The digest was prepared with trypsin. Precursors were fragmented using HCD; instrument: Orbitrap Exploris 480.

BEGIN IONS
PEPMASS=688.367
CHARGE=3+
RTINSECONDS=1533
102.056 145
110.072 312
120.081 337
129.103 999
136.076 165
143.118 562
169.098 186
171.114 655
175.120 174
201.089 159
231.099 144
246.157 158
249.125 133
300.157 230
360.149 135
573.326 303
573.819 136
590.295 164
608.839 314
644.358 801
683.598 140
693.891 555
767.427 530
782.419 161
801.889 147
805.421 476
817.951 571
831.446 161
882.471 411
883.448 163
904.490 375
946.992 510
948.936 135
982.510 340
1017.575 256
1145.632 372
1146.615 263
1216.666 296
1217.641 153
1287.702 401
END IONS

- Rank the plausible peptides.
  VAEETFVAAGALVSKNTEAR - 0.99

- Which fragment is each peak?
  y13++ 644.358
b2+ 171.114
y16++ 817.951
a2+ 143.118
y14++ 693.891
y15++ 767.427
y18++ 946.992
y7+ 805.421
y17++ 882.471
y13+ 1287.702
y8+ 904.490
y11+ 1145.632
y19++ 982.510
F immonium 120.081
y12++ 608.839
y11++ 573.326
y12+ 1216.666
y9+ 1017.575
b3+ 300.157
y1+ 175.120
y5+ 590.295
int AE 201.089
y2+ 246.157
E immonium 102.056
int ET 231.099
int TF 249.125

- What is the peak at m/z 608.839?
  m/z 608.839 is assigned as y12++, that is, the last 12 residues (AGALVSKNTEAR), charge 2+.

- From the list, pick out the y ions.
  y1, y2, y5, y7, y8, y9, y11, y12, y13, y14, y15, y16, y17, y18 and y19.

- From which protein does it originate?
  Bacterial transferase hexapeptide (Six repeats) (DEACI_0261, A0A8S0Y1M0), residues 332 to 351.

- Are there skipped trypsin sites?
  Count: 1. Location: after K15.